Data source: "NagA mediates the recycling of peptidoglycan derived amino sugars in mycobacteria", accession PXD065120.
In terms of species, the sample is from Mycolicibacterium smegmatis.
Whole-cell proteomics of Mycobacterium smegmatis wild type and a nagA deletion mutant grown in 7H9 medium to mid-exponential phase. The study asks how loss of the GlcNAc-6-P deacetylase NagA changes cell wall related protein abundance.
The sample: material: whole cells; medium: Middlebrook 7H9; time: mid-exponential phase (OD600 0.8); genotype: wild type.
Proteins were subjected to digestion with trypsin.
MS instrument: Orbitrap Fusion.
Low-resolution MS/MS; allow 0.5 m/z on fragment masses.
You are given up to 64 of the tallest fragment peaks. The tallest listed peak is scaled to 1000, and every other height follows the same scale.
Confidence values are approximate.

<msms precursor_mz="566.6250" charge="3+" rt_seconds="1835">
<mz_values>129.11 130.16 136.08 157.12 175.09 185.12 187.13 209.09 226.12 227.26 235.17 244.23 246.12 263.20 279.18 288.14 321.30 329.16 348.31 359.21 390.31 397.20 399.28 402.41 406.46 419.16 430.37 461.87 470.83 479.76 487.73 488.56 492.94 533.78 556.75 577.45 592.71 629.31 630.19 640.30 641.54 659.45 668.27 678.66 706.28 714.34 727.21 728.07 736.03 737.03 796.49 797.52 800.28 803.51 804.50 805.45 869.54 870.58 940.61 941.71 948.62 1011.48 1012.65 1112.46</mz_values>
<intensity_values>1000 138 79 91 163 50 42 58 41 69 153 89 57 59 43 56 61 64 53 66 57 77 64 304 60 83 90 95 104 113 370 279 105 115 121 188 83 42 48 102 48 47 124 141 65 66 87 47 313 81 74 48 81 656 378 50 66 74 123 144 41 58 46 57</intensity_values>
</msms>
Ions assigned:
175.09,y1
246.12,y2
359.21,y3
430.37,y4
577.45,y5
803.51,y7
402.41,y7 2+
940.61,y8
470.83,y8 2+
1011.48,y9
556.75,y10 2+
592.71,y11 2+
678.66,y13 2+
736.03,y14 2+
800.28,y15 2+
533.78,y15 3+
157.12,y1-H2O
461.87,y8-H2O 2+
487.73,b10-H2O 2+
659.45,a7
727.21,b14 2+ or y14-H2O 2+
804.50,y7 isotope
1012.65,y9 isotope
Suggested sequence: VKDGDATAHPEFAIAR (0.99)
Modified residues: none
Formula: C74H116N22O24
Calculated monoisotopic mass: 1696.8533 Da
Error: -0.1 ppm
Explained intensity: 48%
Cleavages seen: 13 of 15
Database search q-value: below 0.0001
Species: Mycolicibacterium smegmatis
Observed mass: 1696.853 Da
Order not shown by the fragments: G4-D5, P10-E11